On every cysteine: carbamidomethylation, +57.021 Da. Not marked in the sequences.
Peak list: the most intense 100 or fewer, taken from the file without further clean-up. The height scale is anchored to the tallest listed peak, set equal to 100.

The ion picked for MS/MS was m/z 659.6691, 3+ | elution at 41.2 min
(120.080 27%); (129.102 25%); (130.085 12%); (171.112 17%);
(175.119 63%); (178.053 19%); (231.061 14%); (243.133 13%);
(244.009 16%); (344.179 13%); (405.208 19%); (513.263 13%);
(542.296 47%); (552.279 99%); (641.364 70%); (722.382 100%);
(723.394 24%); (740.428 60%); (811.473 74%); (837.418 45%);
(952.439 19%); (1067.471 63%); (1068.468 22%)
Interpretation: KGENLVVAVDDDGLFTER
How sure: high
Modifications: none; Elemental formula: C85H137N23O31; Calculated monoisotopic mass: 1975.9851 Da; Share of listed intensity explained: 85%; Backbone bonds with an ion: 11 of 17
Peak identities:
120.080 imm F
171.112 int. VA
175.119 y1
231.061 int. DD
405.208 y3
542.296 b5
552.279 y4
641.364 b6
722.382 y6
740.428 b7
811.473 b8
837.418 y7
952.439 y8
1067.471 y9
1068.468 y9 isotope

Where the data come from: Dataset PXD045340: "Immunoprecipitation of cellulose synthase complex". The analysed material came from Arabidopsis thaliana. Sample details: material: seedlings; genotype: expressing LTi6b-GFP; treatment: control bait LTi6b-GFP; time: 10 days old; extract: GFP-Trap immunoprecipitation, on-bead trypsin digest. For digestion, trypsin was used. Acquisition details: instrument Q Exactive, fragmentation HCD.